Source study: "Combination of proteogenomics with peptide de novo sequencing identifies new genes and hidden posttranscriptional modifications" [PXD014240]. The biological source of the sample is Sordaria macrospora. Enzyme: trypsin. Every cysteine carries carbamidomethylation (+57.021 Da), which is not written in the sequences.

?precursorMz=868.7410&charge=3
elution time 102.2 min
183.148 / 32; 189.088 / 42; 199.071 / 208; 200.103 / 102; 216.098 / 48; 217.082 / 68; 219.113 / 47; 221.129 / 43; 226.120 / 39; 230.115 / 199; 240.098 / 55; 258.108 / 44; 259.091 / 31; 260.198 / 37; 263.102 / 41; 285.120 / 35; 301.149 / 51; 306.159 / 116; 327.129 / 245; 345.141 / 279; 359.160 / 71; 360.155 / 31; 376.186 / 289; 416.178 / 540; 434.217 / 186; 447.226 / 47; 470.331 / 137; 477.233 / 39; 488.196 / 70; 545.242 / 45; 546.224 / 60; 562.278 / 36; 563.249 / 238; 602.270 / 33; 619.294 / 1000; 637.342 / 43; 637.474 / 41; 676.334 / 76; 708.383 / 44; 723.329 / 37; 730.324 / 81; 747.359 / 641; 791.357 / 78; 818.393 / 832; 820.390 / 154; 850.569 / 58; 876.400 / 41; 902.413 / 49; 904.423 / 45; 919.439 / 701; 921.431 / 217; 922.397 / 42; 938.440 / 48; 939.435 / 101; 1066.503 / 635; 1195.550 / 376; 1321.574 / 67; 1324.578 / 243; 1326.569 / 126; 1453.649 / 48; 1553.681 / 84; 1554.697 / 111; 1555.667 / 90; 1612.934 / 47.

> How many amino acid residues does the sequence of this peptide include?
The peptide is 22 residues long.

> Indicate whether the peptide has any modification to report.
No.

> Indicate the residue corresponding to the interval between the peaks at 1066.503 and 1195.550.
Gap: 129.047 | Match: glutamate (E) | Residue mass: 129.043

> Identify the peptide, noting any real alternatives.
DTQAFLDFITQEEFTAQGQQMR (confidence 0.99)

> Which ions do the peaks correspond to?
a2+ = 189.088, b2-H2O+ = 199.071, QA internal = 200.103, b2+ = 217.082, AF internal = 219.113, TQ internal = 230.115, QE-H2O internal = 240.098, QE internal = 258.108, EE internal = 259.091, DF internal = 263.102, TQA internal = 301.149, y2+ = 306.159, b3-H2O+ = 327.129, b3+ = 345.141, FLD internal = 376.186, b4+ = 416.178, y3+ = 434.217, AFLD internal = 447.226, DFIT internal = 477.233, TQEE internal = 488.196, b5-H2O+ = 545.242, b5-NH3+ = 546.224, y4+ = 562.278, b5+ = 563.249, y5-NH3+ = 602.270, y5+ = 619.294, b6+ = 676.334, y6-NH3+ = 730.324, y6+ = 747.359, b7+ = 791.357, y7+ = 818.393, y8-NH3+ = 902.413, y8+ = 919.439, b8+ = 938.440, y9+ = 1066.503, y10+ = 1195.550, y11+ = 1324.578, y13+ = 1553.681, y13+ iso1 = 1554.697

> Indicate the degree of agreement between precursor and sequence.
The m/z should be 868.7393 in theory, so the error is +1.9 ppm.

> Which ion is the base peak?
The ion y5+ accounts for m/z 619.294: the last 5 residues (GQQMR), charge 1+.

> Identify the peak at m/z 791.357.
mz=791.357; ion=b7+; description=the first 7 residues (DTQAFLD), charge 1+

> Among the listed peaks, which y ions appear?
y2, y3, y4, y5, y6, y7, y8, y9, y10, y11 and y13.